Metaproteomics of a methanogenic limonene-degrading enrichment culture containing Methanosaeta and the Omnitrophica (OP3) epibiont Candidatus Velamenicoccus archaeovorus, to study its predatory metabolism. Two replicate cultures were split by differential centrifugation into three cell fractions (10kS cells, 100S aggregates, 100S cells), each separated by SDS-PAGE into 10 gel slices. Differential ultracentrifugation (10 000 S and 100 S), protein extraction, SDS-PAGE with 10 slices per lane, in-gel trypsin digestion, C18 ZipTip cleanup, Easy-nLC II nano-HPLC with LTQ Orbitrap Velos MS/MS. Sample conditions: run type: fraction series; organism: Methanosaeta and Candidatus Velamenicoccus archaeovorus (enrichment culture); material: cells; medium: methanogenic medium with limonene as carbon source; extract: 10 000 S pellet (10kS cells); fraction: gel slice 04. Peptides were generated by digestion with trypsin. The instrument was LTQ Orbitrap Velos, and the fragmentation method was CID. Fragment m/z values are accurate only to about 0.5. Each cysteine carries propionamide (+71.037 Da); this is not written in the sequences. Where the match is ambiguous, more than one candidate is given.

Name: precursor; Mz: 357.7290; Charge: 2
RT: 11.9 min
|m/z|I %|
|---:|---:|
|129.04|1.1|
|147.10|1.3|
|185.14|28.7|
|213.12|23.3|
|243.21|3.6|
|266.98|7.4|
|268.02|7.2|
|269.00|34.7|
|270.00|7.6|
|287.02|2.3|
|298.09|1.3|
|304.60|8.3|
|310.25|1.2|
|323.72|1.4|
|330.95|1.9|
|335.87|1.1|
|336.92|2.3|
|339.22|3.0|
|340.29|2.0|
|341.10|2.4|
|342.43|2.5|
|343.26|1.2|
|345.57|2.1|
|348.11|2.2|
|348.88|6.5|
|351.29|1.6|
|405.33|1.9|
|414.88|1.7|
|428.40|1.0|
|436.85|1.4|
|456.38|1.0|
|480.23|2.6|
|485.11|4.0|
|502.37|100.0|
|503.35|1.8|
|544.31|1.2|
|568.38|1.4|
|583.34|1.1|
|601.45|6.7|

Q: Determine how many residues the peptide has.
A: 7 amino acid residues.

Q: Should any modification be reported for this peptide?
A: No, none to report.

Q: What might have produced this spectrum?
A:
1. LVGQVAK: 90%

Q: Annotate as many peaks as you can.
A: [(185.14, "a2"), (213.12, "b2"), (348.88, "parent-H2O²⁺"), (480.23, "b5-NH3"), (502.37, "y5"), (503.35, "y5 13C"), (601.45, "y6")]

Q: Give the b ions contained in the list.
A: b2.

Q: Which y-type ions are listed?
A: y5 and y6.

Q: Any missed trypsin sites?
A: It has none.

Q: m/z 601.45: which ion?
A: m/z 601.45 is y6: the last 6 residues (VGQVAK), charge 1+.